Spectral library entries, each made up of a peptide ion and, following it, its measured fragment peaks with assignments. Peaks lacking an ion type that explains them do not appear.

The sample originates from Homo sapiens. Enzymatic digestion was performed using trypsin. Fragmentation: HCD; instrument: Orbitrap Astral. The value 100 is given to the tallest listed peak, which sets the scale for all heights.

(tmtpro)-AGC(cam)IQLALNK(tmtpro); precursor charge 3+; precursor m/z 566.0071
> 305.215 15 (whole tag)
> 451.320 29 (y1)
> 593.303 100 (b3)
> 678.445 25 (y3)
> 706.387 21 (b4)
> 749.487 14 (y4)
> 834.448 28 (b5)
> 973.589 9 (y6-NH3)
Conf.: high, 99%

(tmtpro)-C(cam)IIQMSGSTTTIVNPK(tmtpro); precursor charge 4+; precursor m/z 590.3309
> 212.103 7 (internal NP)
> 274.690 32 (y2²⁺)
> 305.214 13 (whole tag)
> 373.189 8 (internal IQM)
> 451.320 46 (y1)
> 465.245 48 (b1)
> 548.372 100 (y2)
> 550.336 9 (a2)
> 578.328 65 (b2)
> 662.415 21 (y3)
> 691.415 34 (b3)
> 761.484 7 (y4)
> 819.470 28 (b4)
> 1037.537 5 (b6)
Conf.: high, 99%

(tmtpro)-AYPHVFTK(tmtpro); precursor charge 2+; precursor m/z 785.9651
> 110.072 31 (imm. H)
> 209.140 11 (internal HV-CO)
> 235.118 17 (internal PH)
> 237.135 7 (internal HV)
> 305.214 40 (whole tag)
> 348.257 20 (a1)
> 376.250 100 (b1)
> 451.321 33 (y1)
> 511.318 22 (a2)
> 539.313 88 (b2)
> 552.370 22 (y2)
> 699.441 12 (y3)
> 745.429 18 (a4)
> 773.426 72 (b4)
> 777.437 15 (precursor-NH3²⁺)
> 780.507 8 (y4-H2O)
> 798.501 9 (y4)
> 844.494 10 (a5)
> 854.495 8 (b5-H2O)
> 872.495 17 (b5)
> 1032.616 58 (y6)
Conf.: high, 99%

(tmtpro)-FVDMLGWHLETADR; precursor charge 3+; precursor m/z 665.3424
> 110.071 100 (imm. H)
> 112.086 15 (imm. R-NH3)
> 159.092 31 (imm. W)
> 175.118 28 (y1)
> 452.281 22 (b1)
> 462.231 21 (y4)
> 573.259 28 (y5-H2O)
> 591.269 36 (y5)
> 704.354 67 (y6)
> 841.419 31 (y7)
> 910.500 24 (b5)
> 967.527 25 (b6)
> 1084.510 15 (y9)
> 1328.652 12 (y11)
Conf.: high, 99%